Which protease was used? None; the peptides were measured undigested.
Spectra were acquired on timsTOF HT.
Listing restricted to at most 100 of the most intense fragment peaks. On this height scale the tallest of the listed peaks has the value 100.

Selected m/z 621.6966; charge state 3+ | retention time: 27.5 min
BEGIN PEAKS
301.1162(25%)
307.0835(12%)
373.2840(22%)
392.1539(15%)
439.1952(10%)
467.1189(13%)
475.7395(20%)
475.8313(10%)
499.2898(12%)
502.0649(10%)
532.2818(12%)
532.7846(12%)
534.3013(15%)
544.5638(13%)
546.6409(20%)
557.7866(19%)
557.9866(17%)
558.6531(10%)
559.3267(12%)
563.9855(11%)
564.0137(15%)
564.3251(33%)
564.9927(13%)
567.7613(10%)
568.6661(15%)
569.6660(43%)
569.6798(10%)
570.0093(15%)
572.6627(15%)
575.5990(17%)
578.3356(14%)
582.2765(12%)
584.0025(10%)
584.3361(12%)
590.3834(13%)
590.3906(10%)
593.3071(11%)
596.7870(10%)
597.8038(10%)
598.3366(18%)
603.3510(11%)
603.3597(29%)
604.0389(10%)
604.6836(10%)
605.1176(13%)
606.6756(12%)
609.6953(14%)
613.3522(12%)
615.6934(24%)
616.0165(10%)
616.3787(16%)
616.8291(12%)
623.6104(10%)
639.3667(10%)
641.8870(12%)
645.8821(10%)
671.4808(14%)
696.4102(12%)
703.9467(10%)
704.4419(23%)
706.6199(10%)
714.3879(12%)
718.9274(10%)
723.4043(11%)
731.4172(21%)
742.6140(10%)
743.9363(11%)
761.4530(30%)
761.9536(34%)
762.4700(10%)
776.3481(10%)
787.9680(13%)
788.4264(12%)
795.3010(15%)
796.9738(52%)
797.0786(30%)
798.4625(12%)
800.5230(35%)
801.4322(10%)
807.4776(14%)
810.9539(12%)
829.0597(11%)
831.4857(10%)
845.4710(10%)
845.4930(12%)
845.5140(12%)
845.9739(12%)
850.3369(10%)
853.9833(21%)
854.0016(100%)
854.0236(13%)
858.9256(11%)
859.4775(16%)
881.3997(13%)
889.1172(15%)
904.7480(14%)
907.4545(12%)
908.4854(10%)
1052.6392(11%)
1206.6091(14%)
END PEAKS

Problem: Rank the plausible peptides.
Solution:
  GVNADVEKHLELGKKLL: firm, 99%

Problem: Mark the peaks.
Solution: int(NAD) = 301.1162 | y3 = 373.2840 | b5-H2O = 439.1952 | b9 2+ = 475.7395 | b10 2+ = 532.2818 | b10 2+ 13C = 532.7846 | y15 3+ = 569.6660 | prec-H2O 3+ = 615.6934 | prec-NH3 3+ = 616.0165 | y11-NH3 2+ = 645.8821 | y6 = 671.4808 | y12 2+ = 703.9467 | y13 2+ = 761.4530 | y13 2+ 13C = 761.9536 | y14-H2O 2+ = 787.9680 | y14 2+ = 796.9738 | y7 = 800.5230 | b15-NH3 2+ = 801.4322 | y15-NH3 2+ = 845.4710 | y15-NH3 2+ 13C = 845.9739 | y15 2+ = 854.0016